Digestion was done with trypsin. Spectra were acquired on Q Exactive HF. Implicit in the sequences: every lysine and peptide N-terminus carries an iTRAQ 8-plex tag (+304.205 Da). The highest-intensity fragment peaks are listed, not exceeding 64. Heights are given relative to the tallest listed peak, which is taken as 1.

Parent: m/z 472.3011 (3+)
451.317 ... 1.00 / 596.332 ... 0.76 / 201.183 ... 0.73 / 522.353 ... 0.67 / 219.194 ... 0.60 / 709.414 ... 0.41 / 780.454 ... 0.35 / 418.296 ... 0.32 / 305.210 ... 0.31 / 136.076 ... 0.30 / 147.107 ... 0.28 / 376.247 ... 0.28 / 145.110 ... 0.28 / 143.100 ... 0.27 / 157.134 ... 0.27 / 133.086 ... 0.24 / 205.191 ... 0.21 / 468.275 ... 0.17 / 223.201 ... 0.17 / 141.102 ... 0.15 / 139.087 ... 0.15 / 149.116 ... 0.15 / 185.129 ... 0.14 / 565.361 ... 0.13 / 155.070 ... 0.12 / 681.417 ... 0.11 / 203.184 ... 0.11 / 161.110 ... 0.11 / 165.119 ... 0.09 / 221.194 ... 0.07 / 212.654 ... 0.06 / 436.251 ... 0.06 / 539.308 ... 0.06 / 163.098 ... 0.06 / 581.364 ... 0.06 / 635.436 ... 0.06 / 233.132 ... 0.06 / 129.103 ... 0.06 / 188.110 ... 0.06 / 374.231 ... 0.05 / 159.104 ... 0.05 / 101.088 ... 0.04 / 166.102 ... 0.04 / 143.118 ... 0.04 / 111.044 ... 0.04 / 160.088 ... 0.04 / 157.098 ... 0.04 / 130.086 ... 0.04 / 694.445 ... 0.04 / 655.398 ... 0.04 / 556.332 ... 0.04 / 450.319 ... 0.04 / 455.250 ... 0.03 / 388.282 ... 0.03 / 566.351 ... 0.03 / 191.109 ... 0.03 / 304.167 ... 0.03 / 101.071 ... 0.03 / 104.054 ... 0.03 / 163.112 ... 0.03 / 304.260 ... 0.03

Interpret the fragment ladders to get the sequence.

The precursor has m/z 472.3011 and charge 3+, which gives a neutral mass of 1413.881 Da.

We read the y series from the C-terminus, starting from water plus a proton (19.018):
y1 451.317: +432.299 = K(+304.21)
y2 522.353: +71.036 = A
y3 635.436: +113.083 = L/I
Interval from the last y ion to the full peptide (MH+): 779.45 = an unresolved gap

The b ladder begins at 1.007 (a proton) and is read from the N-terminus:
b1 376.247: +375.240 = A with the terminal +304.21
b2 539.308: +163.061 = Y
b3 596.332: +57.024 = G
b4 709.414: +113.082 = L/I
b5 780.454: +71.040 = A
From the last b ion to the whole peptide (MH+, less water): 616.42 = an unresolved gap

For the matched peptide, AYGLALAK, the calculated mass is 1413.881 Da. Note that the steps do not separate L from I.

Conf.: 0.99
Assigned peaks: 451.317 -> y1, 522.353 -> y2, 635.436 -> y3, 376.247 -> b1, 539.308 -> b2, 596.332 -> b3, 709.414 -> b4, 780.454 -> b5, 681.417 -> a4, 136.076 -> imm(Y), 305.210 -> whole tag